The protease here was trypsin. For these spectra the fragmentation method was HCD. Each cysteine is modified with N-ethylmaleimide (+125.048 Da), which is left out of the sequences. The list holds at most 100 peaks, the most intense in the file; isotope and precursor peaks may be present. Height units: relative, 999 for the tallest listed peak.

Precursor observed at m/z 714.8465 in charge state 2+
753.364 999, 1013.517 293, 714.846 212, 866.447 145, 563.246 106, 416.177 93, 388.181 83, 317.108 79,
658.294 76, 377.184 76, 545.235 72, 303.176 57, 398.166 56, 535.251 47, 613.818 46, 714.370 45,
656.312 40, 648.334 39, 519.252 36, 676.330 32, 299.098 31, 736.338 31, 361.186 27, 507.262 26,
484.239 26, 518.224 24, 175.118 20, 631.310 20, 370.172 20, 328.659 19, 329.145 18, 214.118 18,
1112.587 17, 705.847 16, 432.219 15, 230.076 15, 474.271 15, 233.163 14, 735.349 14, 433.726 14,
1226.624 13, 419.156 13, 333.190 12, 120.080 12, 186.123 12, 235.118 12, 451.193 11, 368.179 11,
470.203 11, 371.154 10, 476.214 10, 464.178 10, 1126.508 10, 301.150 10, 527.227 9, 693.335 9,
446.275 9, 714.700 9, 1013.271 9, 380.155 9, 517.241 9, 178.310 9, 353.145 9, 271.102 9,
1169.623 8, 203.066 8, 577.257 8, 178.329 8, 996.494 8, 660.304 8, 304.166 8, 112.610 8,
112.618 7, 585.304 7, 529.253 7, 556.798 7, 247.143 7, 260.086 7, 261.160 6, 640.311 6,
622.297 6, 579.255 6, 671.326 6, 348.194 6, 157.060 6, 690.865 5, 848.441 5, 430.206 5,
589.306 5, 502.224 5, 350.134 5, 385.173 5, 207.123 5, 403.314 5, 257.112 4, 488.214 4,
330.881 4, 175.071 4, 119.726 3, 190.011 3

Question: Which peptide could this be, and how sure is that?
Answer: SDGGVFIPHSEQR (high, 99%)

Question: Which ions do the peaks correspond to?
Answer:
* 120.080 = immonium F
* 175.071 = a_2
* 175.118 = y_1
* 203.066 = b_2
* 207.123 = internal PH-CO
* 214.118 = internal GGV
* 230.076 = internal DGG
* 233.163 = internal FI-CO
* 235.118 = internal PH
* 247.143 = internal VF
* 260.086 = b_3
* 261.160 = internal FI
* 299.098 = b_4-H2O
* 303.176 = y_2
* 304.166 = internal GVF
* 317.108 = b_4
* 329.145 = internal DGGV
* 361.186 = internal GGVF
* 368.179 = y_6-H2O(2+)
* 377.184 = y_6(2+)
* 388.181 = a_5
* 398.166 = b_5-H2O
* 416.177 = b_5
* 432.219 = y_3
* 433.726 = y_7(2+)
* 451.193 = internal PHSE
* 502.224 = y_4-NH3
* 507.262 = y_8(2+)
* 519.252 = y_4
* 535.251 = a_6
* 545.235 = b_6-H2O
* 556.798 = y_9(2+)
* 563.246 = b_6
* 579.255 = internal PHSEQ
* 585.304 = y_10(2+)
* 613.818 = y_11(2+)
* 648.334 = a_7
* 656.312 = y_5
* 671.326 = y_12(2+)
* 676.330 = b_7
* 705.847 = precursor-H2O(2+)
* 714.846 = precursor(2+)
* 735.349 = y_6-H2O
* 736.338 = y_6-NH3
* 753.364 = y_6
* 848.441 = y_7-H2O
* 866.447 = y_7
* 996.494 = y_8-NH3
* 1013.517 = y_8
* 1112.587 = y_9
* 1126.508 = b_11
* 1226.624 = y_11

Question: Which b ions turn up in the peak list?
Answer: b2, b3, b4, b5, b6, b7 and b11.

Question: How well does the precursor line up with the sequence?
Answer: That is an error of -0.6 ppm, since the calculated m/z is 714.8469.